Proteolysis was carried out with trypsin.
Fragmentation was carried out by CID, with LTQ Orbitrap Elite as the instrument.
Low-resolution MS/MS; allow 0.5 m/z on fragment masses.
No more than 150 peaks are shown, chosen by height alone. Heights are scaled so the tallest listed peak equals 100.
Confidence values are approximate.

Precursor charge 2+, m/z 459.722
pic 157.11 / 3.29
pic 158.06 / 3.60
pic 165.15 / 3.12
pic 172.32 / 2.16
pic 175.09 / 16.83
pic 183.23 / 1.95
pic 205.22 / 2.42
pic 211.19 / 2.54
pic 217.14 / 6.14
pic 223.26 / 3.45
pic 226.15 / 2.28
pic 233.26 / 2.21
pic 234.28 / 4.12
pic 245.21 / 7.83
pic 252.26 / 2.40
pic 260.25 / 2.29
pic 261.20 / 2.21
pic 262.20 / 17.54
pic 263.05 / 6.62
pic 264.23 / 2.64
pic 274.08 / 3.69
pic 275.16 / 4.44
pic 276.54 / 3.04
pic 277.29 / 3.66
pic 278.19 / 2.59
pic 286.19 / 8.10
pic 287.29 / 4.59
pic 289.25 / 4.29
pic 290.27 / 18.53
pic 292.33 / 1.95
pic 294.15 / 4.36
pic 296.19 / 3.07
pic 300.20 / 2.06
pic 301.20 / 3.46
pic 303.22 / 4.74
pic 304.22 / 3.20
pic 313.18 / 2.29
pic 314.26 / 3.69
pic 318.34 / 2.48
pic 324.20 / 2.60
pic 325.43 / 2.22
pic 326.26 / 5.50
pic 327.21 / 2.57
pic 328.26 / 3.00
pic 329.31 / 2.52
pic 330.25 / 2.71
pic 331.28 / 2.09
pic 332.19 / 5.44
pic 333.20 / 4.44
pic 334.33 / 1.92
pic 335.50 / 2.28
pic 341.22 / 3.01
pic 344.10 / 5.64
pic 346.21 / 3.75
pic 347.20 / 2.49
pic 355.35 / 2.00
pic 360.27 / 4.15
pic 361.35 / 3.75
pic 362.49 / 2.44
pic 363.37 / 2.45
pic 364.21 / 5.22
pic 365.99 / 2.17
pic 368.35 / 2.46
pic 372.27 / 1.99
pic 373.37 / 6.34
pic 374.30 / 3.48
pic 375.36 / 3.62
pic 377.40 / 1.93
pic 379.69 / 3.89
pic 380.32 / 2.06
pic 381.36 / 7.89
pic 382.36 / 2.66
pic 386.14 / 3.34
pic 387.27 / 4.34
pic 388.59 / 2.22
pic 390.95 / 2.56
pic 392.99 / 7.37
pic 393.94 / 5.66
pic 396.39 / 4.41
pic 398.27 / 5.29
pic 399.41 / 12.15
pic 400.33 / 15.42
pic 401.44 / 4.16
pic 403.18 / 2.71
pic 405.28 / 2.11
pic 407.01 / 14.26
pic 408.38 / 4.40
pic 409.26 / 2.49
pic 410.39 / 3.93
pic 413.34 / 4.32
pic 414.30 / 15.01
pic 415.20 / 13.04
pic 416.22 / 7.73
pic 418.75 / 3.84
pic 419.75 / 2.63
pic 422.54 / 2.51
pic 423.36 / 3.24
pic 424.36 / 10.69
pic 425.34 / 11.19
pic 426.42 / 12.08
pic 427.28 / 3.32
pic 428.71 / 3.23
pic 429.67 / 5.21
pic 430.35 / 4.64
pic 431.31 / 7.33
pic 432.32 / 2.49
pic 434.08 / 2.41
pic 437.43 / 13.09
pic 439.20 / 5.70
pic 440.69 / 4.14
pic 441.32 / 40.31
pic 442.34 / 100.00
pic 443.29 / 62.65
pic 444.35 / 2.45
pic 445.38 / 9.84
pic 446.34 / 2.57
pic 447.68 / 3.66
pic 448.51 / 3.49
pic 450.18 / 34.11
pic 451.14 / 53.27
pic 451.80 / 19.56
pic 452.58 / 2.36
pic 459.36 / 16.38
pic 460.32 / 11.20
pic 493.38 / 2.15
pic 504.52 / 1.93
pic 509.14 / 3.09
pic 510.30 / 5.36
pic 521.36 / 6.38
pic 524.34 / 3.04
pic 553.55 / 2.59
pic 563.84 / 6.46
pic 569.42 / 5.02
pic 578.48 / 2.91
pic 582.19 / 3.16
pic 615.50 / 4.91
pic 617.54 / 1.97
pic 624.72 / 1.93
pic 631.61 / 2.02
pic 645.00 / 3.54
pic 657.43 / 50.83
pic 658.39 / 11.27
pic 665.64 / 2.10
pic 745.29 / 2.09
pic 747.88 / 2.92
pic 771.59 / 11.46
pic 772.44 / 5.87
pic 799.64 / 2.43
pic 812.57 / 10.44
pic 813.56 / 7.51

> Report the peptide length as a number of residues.
Its length is 7 residues.

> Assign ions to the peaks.
657.43 = y5, 771.59 = y6 +N, 262.20 = b2 +FN, 245.21 = b2-NH3, 451.14 = precursor-H2O(2+), 658.39 = y5 iso1

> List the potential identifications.
1) FNFESFK (prob. 98%)

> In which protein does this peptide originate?
Aminotransferase class I/II-fold pyridoxal phosphate-dependent enzyme (KRQ00_001031, A0A9P3WS97), residues 160 to 166 (shared; other genes: 1).

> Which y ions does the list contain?
y5 and y6.

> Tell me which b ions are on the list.
b2.

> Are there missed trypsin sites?
Missed cleavages: none.